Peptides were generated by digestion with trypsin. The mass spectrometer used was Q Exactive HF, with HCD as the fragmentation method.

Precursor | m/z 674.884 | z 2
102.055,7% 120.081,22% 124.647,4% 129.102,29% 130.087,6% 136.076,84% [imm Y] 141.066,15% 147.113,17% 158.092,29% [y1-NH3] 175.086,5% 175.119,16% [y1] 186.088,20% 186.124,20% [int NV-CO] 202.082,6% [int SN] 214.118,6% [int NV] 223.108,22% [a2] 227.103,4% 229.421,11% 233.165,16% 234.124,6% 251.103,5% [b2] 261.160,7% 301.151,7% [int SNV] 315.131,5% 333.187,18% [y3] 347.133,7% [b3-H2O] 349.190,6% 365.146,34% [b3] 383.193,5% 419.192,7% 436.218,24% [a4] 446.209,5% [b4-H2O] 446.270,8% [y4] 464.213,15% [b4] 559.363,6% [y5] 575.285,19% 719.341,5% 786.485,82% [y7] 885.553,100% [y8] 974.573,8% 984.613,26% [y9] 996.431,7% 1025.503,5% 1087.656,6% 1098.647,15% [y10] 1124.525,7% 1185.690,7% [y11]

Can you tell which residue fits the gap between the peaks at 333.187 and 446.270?
A residue mass of 113.084, that of leucine or isoleucine (L/I), matches the observed gap of 113.083.

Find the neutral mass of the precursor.
1347.753 Da, the result of (m/z minus 1.00728) times 2.

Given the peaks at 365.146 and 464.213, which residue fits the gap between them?
Spacing 99.067 -> valine (V), residue mass 99.068.

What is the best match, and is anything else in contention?
YSNVVINLIGTR
Match confidence: 0.99
Probable co-eluting peptide: NAESAIEALKEYEPEMAK (3+), giving y1 147.113, b2 186.088, b3 315.131, y3 349.190, y5 575.285, y8 996.431, y9 1124.525